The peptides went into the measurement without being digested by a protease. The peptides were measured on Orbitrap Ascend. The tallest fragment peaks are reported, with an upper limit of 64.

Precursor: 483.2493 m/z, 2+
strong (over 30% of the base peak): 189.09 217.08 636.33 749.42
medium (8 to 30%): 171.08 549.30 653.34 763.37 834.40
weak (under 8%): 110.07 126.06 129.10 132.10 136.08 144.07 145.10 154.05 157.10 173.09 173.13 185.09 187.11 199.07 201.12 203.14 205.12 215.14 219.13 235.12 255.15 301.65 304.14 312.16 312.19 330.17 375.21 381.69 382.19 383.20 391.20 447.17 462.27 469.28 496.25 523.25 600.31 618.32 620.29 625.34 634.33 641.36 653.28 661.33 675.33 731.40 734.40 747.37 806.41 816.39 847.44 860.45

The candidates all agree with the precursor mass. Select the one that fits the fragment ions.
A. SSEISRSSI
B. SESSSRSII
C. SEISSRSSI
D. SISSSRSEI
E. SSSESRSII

Best fit: C

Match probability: 0.99
Fragment matches: y6 = 636.33; y7 = 749.42; a2 = 189.09; b2 = 217.08; y5 = 549.30; b8 = 834.40; y6-H2O = 618.32; y7^2 = 375.21; y7-H2O = 731.40; y1 = 132.10; y4 = 462.27; y8-H2O = 860.45; b3 = 330.17; y2-H2O = 201.12; b7 = 747.37; y2 = 219.13; b3-H2O = 312.16; b8-H2O = 816.39; b2-H2O = 199.07